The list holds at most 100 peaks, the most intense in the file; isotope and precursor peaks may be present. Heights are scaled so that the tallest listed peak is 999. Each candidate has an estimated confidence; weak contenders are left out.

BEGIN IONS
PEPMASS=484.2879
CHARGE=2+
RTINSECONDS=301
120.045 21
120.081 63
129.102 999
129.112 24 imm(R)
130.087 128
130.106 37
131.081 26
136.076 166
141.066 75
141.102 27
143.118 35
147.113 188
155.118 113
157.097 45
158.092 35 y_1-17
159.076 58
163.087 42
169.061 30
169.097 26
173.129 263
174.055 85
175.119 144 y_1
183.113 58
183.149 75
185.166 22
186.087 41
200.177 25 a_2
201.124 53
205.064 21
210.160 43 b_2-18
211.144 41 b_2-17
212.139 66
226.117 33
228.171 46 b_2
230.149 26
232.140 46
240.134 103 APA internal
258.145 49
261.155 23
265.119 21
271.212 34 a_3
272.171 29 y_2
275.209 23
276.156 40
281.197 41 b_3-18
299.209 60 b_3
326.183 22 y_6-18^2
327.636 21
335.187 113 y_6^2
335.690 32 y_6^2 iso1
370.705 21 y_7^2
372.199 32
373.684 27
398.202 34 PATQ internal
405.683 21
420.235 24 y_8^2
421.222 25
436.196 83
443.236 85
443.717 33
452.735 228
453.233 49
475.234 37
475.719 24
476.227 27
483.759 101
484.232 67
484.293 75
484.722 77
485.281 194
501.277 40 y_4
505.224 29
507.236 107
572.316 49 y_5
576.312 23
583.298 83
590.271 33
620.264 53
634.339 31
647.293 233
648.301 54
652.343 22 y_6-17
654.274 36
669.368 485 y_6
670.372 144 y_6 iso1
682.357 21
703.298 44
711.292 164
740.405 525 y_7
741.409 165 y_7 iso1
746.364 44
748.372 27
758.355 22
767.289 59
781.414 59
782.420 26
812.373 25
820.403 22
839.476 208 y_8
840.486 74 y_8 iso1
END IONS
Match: KVAPATQPR, probability 99%
Mods: none | Chemical formula: C42H74N14O12 | Calculated monoisotopic mass: 966.5611 Da | Error: +0.2 ppm | Bond coverage: 7 of 8 | Cleavage: one end was not made by the enzyme

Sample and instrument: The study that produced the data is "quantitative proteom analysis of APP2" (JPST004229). The sample was prepared from Arabidopsis thaliana. enzyme=trypsin. Spectra were recorded on Orbitrap Exploris 480 using HCD fragmentation.